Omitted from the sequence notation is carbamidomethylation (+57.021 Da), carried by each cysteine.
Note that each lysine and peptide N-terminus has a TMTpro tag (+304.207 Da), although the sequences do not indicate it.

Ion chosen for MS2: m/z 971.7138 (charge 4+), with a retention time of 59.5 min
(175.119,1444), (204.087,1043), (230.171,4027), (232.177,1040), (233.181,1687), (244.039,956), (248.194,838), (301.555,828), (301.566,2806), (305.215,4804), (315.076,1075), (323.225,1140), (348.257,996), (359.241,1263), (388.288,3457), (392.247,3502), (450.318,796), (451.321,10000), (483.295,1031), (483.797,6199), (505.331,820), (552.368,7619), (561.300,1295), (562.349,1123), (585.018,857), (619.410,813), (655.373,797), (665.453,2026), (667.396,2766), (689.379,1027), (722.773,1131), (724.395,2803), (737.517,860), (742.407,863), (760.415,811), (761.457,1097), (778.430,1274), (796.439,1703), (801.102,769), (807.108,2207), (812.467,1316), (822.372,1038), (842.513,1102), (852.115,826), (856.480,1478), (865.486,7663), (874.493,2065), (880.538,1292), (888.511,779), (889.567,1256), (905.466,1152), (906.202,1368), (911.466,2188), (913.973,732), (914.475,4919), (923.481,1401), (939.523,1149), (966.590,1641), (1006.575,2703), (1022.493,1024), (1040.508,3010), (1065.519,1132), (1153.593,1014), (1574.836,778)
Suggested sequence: KNDGVKES[Phospho]S[Phospho]ES[Phospho]TNTTIEDEDTK
Probability correct: 10%
Alternatives: KNDGVKESS[Phospho]ES[Phospho]T[Phospho]NTTIEDEDTK (5%); KNDGVKES[Phospho]S[Phospho]EST[Phospho]NTTIEDEDTK (5%); KNDGVKESS[Phospho]ES[Phospho]TNT[Phospho]TIEDEDTK (5%)
The doubt is over which residue is modified.
Fragment annotation, assuming the first:
y1	451.32
y2	552.37
b3^2	483.80
cleaved tag	305.22
y6	1040.51
y3	667.40
b4-NH3	1006.58
y5	911.47
y4	796.44
b3	966.59
y4-H2O	778.43
b10-NH3^2	1065.52
b7^2	842.51
y6-H2O	1022.49
y7	1153.59
b1	737.52

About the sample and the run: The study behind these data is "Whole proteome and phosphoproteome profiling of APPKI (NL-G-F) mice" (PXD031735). The material is from Mus musculus. Brains lysed, digested, labeled with 16 TMT tags and pooled; basic pH RP fractionation, 95% phosphopeptide enrichment and 5% whole proteome; nano-LC 2.5 h (proteome) or 4 h (phospho) gradient on Q Exactive HF. Recorded for this sample: material: brain. Cleaved with trypsin. Spectra were recorded on Q Exactive HF using HCD fragmentation.